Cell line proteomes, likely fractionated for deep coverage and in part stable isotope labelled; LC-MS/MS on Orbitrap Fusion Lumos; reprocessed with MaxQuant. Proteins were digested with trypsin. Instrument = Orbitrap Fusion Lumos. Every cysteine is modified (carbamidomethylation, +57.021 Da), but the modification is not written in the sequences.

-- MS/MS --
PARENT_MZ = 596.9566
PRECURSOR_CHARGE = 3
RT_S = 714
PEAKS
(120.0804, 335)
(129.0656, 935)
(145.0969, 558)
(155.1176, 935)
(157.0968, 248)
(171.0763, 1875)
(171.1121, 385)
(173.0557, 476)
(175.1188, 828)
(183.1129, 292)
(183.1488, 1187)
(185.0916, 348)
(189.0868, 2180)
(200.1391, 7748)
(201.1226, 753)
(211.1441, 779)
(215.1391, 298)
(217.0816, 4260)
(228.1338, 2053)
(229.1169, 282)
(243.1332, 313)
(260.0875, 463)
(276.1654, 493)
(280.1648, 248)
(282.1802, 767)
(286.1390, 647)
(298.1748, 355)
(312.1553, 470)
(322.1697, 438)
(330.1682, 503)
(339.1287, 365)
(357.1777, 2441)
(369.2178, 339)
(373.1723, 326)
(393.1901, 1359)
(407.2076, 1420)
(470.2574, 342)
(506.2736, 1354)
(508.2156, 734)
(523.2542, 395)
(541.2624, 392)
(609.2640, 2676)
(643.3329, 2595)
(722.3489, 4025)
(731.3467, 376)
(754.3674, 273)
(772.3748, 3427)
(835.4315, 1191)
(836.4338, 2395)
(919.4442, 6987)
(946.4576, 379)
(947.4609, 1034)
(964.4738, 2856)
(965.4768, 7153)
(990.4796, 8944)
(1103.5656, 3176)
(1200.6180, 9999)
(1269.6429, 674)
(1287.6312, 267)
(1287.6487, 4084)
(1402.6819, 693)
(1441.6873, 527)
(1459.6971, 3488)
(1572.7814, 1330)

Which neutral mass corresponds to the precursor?
In daltons, 1787.848, from (m/z − 1.00728) × 3.

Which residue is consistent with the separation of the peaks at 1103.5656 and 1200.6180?
The match is proline (P): gap 97.0524, residue mass 97.0528.

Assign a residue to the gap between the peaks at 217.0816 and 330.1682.
Measured gap 113.0866 versus residue mass 113.0841: a match to leucine or isoleucine (L/I).

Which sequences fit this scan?
TDLGDSPLAFEHVMTR
Confidence in the match: near certain, 99%

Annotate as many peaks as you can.
m/z 120.0804: F immonium
m/z 157.0968: internal-SP-28
m/z 171.1121: internal-LG
m/z 173.0557: internal-GD
m/z 175.1188: y1
m/z 183.1488: internal-PL-28
m/z 185.0916: internal-SP
m/z 189.0868: a2
m/z 201.1226: internal-DL-28
m/z 211.1441: internal-PL
m/z 217.0816: b2
m/z 229.1169: internal-DL
m/z 260.0875: internal-GDS
m/z 276.1654: y2
m/z 280.1648: internal-SPL-18
m/z 282.1802: internal-PLA
m/z 286.1390: internal-DLG
m/z 298.1748: internal-SPL
m/z 312.1553: b3-18
m/z 322.1697: y5^2
m/z 330.1682: b3
m/z 373.1723: internal-LGDS
m/z 407.2076: y3
m/z 506.2736: y4
m/z 643.3329: y5
m/z 754.3674: y6-18
m/z 772.3748: y6
m/z 919.4442: y7
m/z 990.4796: y8
m/z 1103.5656: y9
m/z 1200.6180: y10
m/z 1269.6429: y11-18
m/z 1287.6487: y11
m/z 1402.6819: y12
m/z 1441.6873: y13-18
m/z 1459.6971: y13
m/z 1572.7814: y14

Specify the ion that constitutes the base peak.
You are looking at y10 at m/z 1200.6180, which corresponds to the last 10 residues (PLAFEHVMTR), charge 1+.

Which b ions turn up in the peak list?
b2 and b3.

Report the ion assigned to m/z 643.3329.
You are looking at y5 at m/z 643.3329, which corresponds to the last 5 residues (HVMTR), charge 1+.

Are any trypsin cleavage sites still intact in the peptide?
No missed sites.